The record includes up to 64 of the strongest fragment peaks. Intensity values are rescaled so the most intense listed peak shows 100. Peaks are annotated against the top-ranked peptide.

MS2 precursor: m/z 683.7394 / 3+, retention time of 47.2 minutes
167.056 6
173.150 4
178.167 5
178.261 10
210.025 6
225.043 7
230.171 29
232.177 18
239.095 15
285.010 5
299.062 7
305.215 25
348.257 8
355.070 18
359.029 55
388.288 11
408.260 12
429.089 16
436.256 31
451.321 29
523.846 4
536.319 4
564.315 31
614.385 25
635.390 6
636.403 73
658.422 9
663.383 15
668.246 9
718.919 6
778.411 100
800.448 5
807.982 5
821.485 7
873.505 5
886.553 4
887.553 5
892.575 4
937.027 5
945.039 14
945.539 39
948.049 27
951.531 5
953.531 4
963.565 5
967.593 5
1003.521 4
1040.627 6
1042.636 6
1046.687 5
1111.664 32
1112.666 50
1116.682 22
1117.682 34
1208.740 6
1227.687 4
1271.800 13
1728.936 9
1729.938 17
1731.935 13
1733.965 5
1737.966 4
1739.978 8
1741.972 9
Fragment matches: y1 +K(tmtpro) (451.321); y2 +Y (614.385); y3 +K(tmtpro) (1046.687); y3++ (523.846); y5 +PQ (1271.800); y5++ (636.403); b1 +(tmtpro)-M (436.256); b2 +Q (564.315); b3 +V (663.383); b4 +D (778.411); b6 +PQ (1003.521); a1 (408.260); a2 (536.319); a3 (635.390); internal PQK(tmtpro) (658.422); internal PQK(tmtpro)Y (821.485); intact tag (305.215)
Putative IDs: {"(tmtpro)-MQVDPQK(tmtpro)YK(tmtpro)": "99%"}
PTMs: a TMTpro tag on the N-terminus, a TMTpro tag on K7 and a TMTpro tag on K9 | Theoretical neutral mass: 2048.1910 Da | Precursor error: +2.6 ppm | Intensity explained: 40% | Protein match: Solute carrier family 25 member 3 (Slc25a3, Q8VEM8) | Species: Mus musculus | Order not fixed by the main ion series: P5-Q6

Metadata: This one is from Mus musculus. The sample: material: heart. Digestion was done with trypsin. Instrument: Orbitrap Fusion Lumos (fragmentation by HCD).